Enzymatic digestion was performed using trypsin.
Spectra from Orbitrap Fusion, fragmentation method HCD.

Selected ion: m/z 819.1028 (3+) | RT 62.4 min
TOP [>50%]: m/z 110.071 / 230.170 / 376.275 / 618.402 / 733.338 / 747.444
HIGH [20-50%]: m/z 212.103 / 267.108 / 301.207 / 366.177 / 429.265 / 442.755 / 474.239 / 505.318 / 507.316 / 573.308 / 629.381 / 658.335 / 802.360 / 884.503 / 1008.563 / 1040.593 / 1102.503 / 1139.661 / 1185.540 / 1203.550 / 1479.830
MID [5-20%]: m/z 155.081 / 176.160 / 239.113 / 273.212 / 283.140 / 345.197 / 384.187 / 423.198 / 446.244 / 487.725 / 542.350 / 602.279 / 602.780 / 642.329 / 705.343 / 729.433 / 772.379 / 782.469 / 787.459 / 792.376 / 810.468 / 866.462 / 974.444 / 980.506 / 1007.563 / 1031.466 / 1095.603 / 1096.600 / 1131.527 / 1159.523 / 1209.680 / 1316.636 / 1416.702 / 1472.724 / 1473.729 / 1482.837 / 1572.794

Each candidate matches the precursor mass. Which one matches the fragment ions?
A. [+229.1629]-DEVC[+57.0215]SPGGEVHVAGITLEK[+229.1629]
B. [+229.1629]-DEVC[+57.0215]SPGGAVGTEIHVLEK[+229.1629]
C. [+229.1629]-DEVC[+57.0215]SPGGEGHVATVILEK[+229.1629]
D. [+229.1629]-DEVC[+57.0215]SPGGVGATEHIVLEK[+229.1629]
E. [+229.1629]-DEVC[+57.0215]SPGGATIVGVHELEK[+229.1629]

Selected: E, [+229.1629]-DEVC[+57.0215]SPGGATIVGVHELEK[+229.1629]. The b and y ion matches total 9 for A, 10 for B, 9 for C, 9 for D and 18 for E.

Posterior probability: 0.99
Peak labels: Imm-H at 110.071 | internal PG at 155.081 | internal PGG at 212.103 | intact tag at 230.170 | internal HE-CO at 239.113 | internal HE at 267.108 | internal PGGA at 283.140 | b1 at 345.197 | internal VHE at 366.177 | y1 at 376.275 | internal PGGAT at 384.187 | internal GVHE at 423.198 | y5²⁺ at 442.755 | a2 at 446.244 | b2 at 474.239 | y2 at 505.318 | b3 at 573.308 | y3 at 618.402 | a4 at 705.343 | y4-H2O at 729.433 | b4 at 733.338 | y4 at 747.444 | b5-H2O at 802.360 | y5 at 884.503 | b7 at 974.444 | b8 at 1031.466 | y7 at 1040.593 | b9 at 1102.503 | y8 at 1139.661 | b10-H2O at 1185.540 | b10 at 1203.550 | b11 at 1316.636 | b13 at 1472.724 | b13 M+1 at 1473.729